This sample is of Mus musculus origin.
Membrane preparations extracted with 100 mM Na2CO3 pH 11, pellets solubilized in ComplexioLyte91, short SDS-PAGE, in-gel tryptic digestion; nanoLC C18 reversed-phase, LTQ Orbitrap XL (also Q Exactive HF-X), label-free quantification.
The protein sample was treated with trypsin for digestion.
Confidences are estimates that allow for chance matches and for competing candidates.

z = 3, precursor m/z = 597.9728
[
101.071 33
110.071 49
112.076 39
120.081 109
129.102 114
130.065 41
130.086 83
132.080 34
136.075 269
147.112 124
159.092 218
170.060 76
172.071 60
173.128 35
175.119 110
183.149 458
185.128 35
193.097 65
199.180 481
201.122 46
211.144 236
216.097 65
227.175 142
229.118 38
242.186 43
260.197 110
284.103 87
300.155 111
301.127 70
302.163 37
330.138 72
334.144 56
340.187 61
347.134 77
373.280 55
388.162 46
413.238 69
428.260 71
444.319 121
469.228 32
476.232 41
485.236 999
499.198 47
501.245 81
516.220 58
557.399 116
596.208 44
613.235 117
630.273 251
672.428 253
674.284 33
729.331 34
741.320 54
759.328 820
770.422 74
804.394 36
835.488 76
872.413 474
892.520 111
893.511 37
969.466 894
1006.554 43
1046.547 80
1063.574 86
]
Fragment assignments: 147.112 = y1 +K | 260.197 = y2 +I | 373.280 = y3 +L | 444.319 = y4 +A | 557.399 = y5 +I | 672.428 = y6 +D | 835.488 = y7 +Y | 892.520 = y8 +G | 1006.554 = y9 +N | 1063.574 = y10 +G | 301.127 = b2 +WN | 388.162 = b3 +S | 516.220 = b4 +Q | 729.331 = b6 +NV | 129.102 = y1-18 | 130.086 = y1-17 | 242.186 = y2-18 | 1046.547 = y10-17 | 284.103 = b2-17 | 499.198 = b4-17 | 613.235 = b5-17 | 300.155 = int(DIA) | 330.138 = int(NSQ) | 413.238 = int(DIAL) | 101.071 = imm Q | 136.075 = imm Y | 159.092 = imm W
Peptide matches:
1. WNSQNVGNGYDIALIK: 99%
Matched intensity: 30%
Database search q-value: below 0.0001
Protein: Chymotrypsin-like elastase family member 2A (Cela2a, P05208)
Residues: 113-128
Order taken from the database: W1-N2, N5-V6
Further peaks fit a co-eluting peptide: LLPLEEYYR [z=2] - 175.119 = y1 | 227.175 = b2 | 501.245 = y3 | 759.328 = y5 | 872.413 = y6 | 969.466 = y7